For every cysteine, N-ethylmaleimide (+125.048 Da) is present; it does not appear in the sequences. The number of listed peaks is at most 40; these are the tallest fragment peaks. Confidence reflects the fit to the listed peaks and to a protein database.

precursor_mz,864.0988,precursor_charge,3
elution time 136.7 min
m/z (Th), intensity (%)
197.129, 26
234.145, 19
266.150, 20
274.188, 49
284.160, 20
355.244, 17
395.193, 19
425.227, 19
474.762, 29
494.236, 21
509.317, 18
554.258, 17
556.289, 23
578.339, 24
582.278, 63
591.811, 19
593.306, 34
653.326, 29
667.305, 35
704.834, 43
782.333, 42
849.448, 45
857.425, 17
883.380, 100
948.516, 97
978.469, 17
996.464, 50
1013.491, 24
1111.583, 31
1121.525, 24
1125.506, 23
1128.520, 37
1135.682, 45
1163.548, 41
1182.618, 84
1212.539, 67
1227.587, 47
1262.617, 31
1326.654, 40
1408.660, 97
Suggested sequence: VPNVDQPVVYAPVSELTDYDDVR
Match probability: 98%
Modifications: none
Calculated monoisotopic mass: 2589.2599 Da
Intensity explained: 58%
Bond coverage: 13 of 22
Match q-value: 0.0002
From protein: Dipeptidase B, isoform A (Dip-B, Q9VFQ9)
Species: Drosophila melanogaster
Residues whose order the peaks leave open: V1-P2, N3-Q6, P7-V8, P12-V13, Y19-D21, V22-R23
Fragment matches: b2 = 197.129, int. PVS-H2O = 266.150, y2 = 274.188, int. PVS = 284.160, int. PNVDQ = 554.258, b6 = 653.326, y5 = 667.305, y12++ = 704.834, y6 = 782.333, b8 = 849.448, y7 = 883.380, b9 = 948.516, y8 = 996.464, b10 = 1111.583, y9 = 1125.506, b11 = 1182.618, y10 = 1212.539, y12 = 1408.660

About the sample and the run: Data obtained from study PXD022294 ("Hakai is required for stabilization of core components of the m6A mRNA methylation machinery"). Sample: Drosophila melanogaster. Recorded for this sample: strain: S2R+; material: cells; silac mix: Hakai knockdown (heavy) vs lacZ control knockdown (light), forward. Proteolytic enzyme: trypsin. Spectra were acquired by HCD fragmentation; the instrument was Q Exactive Plus.